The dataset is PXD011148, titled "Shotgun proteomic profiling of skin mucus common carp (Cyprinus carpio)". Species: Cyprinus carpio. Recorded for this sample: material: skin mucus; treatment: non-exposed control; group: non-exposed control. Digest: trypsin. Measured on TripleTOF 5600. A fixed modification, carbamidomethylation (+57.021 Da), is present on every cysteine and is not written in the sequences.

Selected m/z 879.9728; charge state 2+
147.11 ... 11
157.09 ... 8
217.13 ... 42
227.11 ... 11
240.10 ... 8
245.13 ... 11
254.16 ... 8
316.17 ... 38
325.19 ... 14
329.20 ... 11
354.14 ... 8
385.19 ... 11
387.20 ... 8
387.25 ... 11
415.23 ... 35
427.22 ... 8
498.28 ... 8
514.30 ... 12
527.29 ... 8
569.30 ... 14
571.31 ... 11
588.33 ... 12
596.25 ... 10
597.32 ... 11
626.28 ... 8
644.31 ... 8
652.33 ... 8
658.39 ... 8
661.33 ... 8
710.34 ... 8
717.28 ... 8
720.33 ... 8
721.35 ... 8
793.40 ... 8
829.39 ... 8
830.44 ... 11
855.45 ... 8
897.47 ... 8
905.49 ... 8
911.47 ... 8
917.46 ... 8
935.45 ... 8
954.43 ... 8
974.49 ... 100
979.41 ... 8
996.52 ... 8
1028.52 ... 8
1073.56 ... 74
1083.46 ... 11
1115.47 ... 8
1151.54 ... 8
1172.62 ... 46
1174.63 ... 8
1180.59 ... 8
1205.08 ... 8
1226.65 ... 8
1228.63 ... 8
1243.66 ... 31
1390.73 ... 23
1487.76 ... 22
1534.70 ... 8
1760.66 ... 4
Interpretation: ASIPFAVVGSNQQIEAK - near certain
PTMs: none | Formula: C78H127N21O25 | Calculated mass: 1757.9312 Da | Mass error: -0.1 ppm | Intensity explained: 54% | Order not fixed by the main ion series: A1-I3, N11-Q12, Q13-A16
Peaks accounted for:
y(1) 147.11
int VG 157.09
int PF-CO 217.13
int PF 245.13
int PFAV 415.23
b(6)-H2O 569.30
y(5)-NH3 571.31
y(5) 588.33
y(7) 830.44
y(8) 917.46
y(9) 974.49
y(10) 1073.56
y(11) 1172.62
y(12)-NH3 1226.65
y(12) 1243.66
y(13) 1390.73
y(14) 1487.76